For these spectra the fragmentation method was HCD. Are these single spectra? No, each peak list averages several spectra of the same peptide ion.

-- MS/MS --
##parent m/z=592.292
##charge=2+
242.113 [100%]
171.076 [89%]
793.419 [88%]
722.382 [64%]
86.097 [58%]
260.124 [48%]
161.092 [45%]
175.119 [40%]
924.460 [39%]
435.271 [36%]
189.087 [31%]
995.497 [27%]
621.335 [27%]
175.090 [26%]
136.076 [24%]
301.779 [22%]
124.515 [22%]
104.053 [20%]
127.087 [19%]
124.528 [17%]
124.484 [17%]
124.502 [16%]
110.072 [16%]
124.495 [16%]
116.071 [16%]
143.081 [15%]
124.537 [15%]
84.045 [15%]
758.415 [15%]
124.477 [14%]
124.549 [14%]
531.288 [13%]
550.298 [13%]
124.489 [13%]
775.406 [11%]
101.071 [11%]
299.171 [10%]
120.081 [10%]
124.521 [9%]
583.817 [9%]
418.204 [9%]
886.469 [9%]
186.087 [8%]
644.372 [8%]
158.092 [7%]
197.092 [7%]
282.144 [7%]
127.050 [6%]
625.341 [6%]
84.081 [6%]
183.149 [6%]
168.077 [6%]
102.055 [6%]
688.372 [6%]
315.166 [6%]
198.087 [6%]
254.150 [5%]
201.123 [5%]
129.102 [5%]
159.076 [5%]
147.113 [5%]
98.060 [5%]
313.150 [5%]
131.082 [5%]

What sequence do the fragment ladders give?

The 2+ precursor ion, m/z 592.292, has neutral mass 1182.569 Da.

Start at 19.018 (water plus a proton) and follow the y series from the C-terminus:
y1 175.119: +156.101 = R
y3 435.271: +260.152 = perhaps F + L/I (order unknown)
y4 550.298: +115.027 = D
y5 621.335: +71.037 = A
y6 722.382: +101.047 = T
y7 793.419: +71.037 = A
y8 924.460: +131.041 = M
y9 995.497: +71.037 = A
From the last y ion to the intact peptide (MH+): 188.08 = perhaps G + M, or S + T (order unknown)

Take a proton (1.007) as the start and read the b series from the N-terminus:
b2 189.087: +188.080 = perhaps G + M, or S + T (order unknown)
b3 260.124: +71.037 = A

Putting the steps together: <gap 188.080>AMATAD<gap 260.152>R. This is not a full sequence.

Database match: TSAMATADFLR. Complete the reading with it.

TS accounts for the 188.080 gap (calc. 188.080).
FL accounts for the 260.152 gap (calc. 260.152).
Total: 1182.570 Da calculated, 1182.569 Da from the precursor.

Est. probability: 99%
Annotation:
175.12,y1
435.27,y3
550.30,y4
621.34,y5
722.38,y6
793.42,y7
924.46,y8
995.50,y9
189.09,b2
260.12,b3
158.09,y1-NH3
775.41,y7-H2O
171.08,b2-H2O
242.11,b3-H2O
161.09,a2
131.08,SA-CO internal
159.08,SA internal
86.10,imm L/I
104.05,imm M
120.08,imm F